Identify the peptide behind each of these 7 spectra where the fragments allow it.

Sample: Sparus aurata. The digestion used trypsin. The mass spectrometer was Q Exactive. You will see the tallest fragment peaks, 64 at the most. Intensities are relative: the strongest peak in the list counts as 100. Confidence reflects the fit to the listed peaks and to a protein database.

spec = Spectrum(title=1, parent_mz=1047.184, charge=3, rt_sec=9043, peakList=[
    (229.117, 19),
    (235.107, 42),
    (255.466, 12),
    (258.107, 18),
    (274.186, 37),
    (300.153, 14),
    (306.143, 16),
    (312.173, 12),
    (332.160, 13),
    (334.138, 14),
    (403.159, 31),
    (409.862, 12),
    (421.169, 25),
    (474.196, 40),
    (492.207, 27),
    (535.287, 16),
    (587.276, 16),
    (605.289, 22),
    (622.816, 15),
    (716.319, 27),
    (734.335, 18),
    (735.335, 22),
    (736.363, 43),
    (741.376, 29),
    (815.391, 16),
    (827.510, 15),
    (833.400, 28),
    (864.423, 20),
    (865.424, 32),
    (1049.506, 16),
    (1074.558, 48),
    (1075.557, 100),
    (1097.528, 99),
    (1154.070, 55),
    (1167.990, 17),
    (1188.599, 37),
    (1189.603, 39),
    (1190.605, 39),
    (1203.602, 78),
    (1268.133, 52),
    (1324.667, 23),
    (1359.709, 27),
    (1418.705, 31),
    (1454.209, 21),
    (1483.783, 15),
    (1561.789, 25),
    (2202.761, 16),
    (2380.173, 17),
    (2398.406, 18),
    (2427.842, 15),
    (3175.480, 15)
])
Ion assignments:
int(EV) 229.117
b2+ 235.107
int(ADA) 258.107
y2+ 274.186
int(DAL) 300.153
b3+ 306.143
int(FAD) 334.138
b4-H2O+ 403.159
b4+ 421.169
b5-H2O+ 474.196
b5+ 492.207
b6-H2O+ 587.276
b6+ 605.289
b7-H2O+ 716.319
b7+ 734.335
y6+ 736.363
b8-H2O+ 815.391
b8+ 833.400
y7+ 864.423
y9+ 1074.558
y20++ 1097.528
y21++ 1154.070
y10+ 1188.599
y10+ 13C 1189.603
y10+ 13C2 1190.605
y22++ 1203.602
y23++ 1268.133
y24++ 1324.667
Best match: SFADALEVIPMALAENSGLNPIQTMTEVR plus a sodium ion in place of a proton (+21.982 Da), site not determined 0.40

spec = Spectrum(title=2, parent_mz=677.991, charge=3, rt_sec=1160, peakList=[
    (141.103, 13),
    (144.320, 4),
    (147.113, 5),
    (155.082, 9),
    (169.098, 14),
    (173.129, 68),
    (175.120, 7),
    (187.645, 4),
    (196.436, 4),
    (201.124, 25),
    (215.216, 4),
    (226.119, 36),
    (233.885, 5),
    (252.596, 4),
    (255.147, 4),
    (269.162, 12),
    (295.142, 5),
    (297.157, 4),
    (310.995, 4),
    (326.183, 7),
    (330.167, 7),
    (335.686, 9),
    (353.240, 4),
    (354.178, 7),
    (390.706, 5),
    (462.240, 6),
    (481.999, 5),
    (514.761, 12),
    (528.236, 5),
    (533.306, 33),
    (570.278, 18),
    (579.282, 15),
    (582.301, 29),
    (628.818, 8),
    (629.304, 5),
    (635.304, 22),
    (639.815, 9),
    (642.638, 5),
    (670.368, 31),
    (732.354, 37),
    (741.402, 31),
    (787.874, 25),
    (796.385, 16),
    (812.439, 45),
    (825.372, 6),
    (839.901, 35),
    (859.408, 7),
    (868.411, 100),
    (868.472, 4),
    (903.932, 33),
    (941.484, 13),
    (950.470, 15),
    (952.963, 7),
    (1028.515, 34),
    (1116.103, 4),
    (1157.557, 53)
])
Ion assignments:
y1+ 175.120
b3+ 226.119
y2-NH3+ 255.147
a4+ 269.162
b4+ 297.157
a5+ 326.183
b5+ 354.178
y8++ 390.706
y12++ 582.301
y20+++ 635.304
y13++ 639.815
y15++ 732.354
y16-NH3++ 787.874
y16++ 796.385
y17++ 839.901
y18-H2O++ 859.408
y18++ 868.411
y19++ 903.932
y10+ 950.470
Best match: AGPAGSQGQDGRP[+15.9949]GPP[+15.9949]GPSGPR 0.35

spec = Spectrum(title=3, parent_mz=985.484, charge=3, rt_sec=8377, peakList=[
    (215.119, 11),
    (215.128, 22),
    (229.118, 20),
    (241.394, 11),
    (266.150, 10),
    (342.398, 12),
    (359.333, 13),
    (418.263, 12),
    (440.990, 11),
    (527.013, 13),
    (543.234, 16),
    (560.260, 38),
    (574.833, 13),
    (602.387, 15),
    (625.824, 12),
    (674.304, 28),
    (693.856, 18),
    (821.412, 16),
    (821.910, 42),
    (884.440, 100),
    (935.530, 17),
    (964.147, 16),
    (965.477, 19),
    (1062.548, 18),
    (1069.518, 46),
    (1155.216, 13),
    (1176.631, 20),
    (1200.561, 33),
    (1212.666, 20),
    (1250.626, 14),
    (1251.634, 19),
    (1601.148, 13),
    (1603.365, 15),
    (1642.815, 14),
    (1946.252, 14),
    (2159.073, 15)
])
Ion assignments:
int(ID) 229.118
y4-NH3+ 543.234
y4+ 560.260
b12++ 625.824
y5+ 674.304
b15++ 821.412
y7+ 884.440
b9+ 935.530
y9+ 1069.518
y10+ 1200.561
b12+ 1250.626
b12+ 13C 1251.634
Best match: PIDRGPSVLAEDYLDIMGQPINPQC[+57.0215]R 0.90
Modified residues: carbamidomethylation on C25
Matched intensity: 48%

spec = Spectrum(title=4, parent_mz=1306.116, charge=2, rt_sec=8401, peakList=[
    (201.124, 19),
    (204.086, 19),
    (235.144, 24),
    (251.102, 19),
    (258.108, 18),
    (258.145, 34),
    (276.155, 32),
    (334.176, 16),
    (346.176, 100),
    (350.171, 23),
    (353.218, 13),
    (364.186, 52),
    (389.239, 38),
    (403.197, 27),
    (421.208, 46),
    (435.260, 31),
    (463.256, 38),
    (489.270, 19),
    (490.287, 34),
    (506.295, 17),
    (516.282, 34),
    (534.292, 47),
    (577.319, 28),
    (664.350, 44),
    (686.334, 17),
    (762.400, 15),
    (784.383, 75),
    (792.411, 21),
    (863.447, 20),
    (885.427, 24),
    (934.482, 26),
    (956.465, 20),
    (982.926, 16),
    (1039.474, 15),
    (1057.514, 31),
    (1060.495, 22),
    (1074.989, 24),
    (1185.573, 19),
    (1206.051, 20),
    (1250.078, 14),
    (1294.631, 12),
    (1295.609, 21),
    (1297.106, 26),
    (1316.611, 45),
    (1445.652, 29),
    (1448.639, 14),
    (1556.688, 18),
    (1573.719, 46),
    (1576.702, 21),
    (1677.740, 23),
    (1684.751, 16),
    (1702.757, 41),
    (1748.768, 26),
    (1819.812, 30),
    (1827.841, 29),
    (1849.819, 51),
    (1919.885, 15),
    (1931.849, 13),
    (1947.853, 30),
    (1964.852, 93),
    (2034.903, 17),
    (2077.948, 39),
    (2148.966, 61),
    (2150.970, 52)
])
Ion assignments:
b2+ 201.124
int(SY) 251.102
int(EQ) 258.108
y2-H2O+ 258.145
y2+ 276.155
int(YVA) 334.176
b3-H2O+ 346.176
int(SYV) 350.171
b3+ 364.186
y3+ 389.239
int(SYVA) 421.208
a4+ 435.260
b4+ 463.256
y4+ 490.287
a5+ 506.295
b5-H2O+ 516.282
b5+ 534.292
y5+ 577.319
y6+ 664.350
b7+ 762.400
y7+ 792.411
y8+ 863.447
y9+ 934.482
y17++ 982.926
y18++ 1039.474
y19++ 1074.989
y21++ 1206.051
y12+ 1294.631
parent-H2O++ 1297.106
y13+ 1445.652
b12+ 1448.639
y14-NH3+ 1556.688
y14+ 1573.719
b13+ 1576.702
b14+ 1677.740
y15-H2O+ 1684.751
y15+ 1702.757
b15+ 1748.768
b16+ 1819.812
y16+ 1849.819
y17+ 1964.852
b18+ 2034.903
y18+ 2077.948
y19+ 2148.966
Best match: LSYVALDFEQEMQTAAQSSTLEK with a sodium ion in place of a proton (+21.982 Da) (unlocalised) 0.90

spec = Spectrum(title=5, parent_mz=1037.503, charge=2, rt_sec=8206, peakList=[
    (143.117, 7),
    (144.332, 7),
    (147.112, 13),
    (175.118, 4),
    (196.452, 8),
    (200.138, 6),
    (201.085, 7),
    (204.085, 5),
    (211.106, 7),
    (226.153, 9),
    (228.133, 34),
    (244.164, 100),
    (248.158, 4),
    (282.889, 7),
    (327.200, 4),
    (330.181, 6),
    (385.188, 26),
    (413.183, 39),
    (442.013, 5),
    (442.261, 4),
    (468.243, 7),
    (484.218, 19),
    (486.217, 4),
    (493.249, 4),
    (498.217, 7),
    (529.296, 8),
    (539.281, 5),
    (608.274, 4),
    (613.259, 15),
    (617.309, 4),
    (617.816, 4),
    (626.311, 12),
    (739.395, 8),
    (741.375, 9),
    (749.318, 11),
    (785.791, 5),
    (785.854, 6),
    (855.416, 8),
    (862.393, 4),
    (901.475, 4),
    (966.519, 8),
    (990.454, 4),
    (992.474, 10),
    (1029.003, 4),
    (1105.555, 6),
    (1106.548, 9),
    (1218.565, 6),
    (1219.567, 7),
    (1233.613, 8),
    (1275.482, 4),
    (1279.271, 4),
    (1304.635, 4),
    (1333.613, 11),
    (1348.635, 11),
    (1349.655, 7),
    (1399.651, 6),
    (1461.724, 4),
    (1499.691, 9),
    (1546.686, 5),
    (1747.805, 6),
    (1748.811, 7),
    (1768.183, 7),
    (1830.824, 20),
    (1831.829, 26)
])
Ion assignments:
y1+ 147.112
int(AE) 201.085
y2-H2O+ 226.153
y2+ 244.164
a4+ 385.188
b4+ 413.183
b5+ 484.218
int(PDGID) 498.217
y5+ 529.296
b6+ 613.259
y12++ 617.309
y12++ 13C 617.816
y6-H2O+ 626.311
y7+ 741.375
y8+ 855.416
y9+ 992.474
y10+ 1105.555
b12+ 1219.567
y12+ 1233.613
b13+ 1333.613
y13+ 1348.635
y14+ 1461.724
b18+ 1830.824
b18+ 13C 1831.829
Best match: C[+39.9949]VGIAEIDGAIHNPDGIDPK 0.70

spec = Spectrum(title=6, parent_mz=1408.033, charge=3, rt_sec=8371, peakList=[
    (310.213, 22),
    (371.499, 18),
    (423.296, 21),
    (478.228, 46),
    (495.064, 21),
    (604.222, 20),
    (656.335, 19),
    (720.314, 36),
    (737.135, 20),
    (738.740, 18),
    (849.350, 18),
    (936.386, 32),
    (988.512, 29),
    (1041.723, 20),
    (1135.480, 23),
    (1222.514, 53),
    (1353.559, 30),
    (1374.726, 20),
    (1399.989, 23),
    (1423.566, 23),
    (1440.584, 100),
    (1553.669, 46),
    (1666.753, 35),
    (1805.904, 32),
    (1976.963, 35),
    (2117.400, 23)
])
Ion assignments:
int(PVL) 310.213
int(PVLL) 423.296
b4+ 478.228
y6+ 720.314
y7+ 849.350
y8+ 936.386
y10+ 1135.480
y11+ 1222.514
y12+ 1353.559
y13-NH3+ 1423.566
y13+ 1440.584
y14+ 1553.669
y15+ 1666.753
b16+ 1805.904
Best match: YNISPQ[+0.9840]PRETAHLSPIPLSGSPVLLISMSQASETENDNK 0.45; else YN[+0.9840]ISPQPRETAHLSPIPLSGSPVLLISMSQASETENDNK 0.35

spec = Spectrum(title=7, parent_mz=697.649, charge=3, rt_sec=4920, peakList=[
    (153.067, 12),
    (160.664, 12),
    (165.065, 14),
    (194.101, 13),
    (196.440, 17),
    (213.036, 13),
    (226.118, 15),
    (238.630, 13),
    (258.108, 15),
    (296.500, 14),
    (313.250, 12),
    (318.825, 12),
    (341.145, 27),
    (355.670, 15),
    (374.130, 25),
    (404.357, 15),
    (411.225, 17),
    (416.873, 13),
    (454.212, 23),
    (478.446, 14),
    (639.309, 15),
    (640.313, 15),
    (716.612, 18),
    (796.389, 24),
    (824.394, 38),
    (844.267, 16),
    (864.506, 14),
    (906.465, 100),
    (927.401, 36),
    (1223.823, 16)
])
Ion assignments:
int(APG) 226.118
int(PGAD) 341.145
y3+ 454.212
b5+ 639.309
y5+ 640.313
y7+ 824.394
b8+ 927.401
Best match: KFFSEGC[+57.0215]APGADPSSVFC[+57.0215]K 0.90
Modified residues: carbamidomethylation on C7 and carbamidomethylation on C18
Matched intensity: 28%